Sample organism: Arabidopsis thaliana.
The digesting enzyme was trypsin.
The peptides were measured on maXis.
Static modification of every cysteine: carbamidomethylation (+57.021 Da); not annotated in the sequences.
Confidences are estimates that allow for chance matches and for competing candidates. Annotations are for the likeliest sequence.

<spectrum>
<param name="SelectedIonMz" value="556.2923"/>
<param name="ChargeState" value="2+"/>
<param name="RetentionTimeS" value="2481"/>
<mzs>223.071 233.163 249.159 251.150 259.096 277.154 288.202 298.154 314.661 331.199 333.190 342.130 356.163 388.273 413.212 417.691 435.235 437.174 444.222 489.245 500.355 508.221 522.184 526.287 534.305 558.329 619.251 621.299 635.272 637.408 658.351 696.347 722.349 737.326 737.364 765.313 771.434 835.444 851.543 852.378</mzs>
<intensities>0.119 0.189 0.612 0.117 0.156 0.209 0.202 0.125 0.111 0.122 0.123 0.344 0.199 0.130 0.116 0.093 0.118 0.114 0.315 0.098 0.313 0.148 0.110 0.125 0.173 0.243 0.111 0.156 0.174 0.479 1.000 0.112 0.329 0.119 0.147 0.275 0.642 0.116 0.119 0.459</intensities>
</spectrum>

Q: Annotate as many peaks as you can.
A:
437.174	y3 +M[Oxidation]DR
508.221	y4 +A
621.299	y5 +L
722.349	y6 +T
835.444	y7 +I
277.154	b2 +YL
444.222	y4-CH4SO
658.351	y6-CH4SO
771.434	y7-CH4SO
249.159	a2

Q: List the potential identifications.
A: YLITLAM[Oxidation]DR (confidence 98%)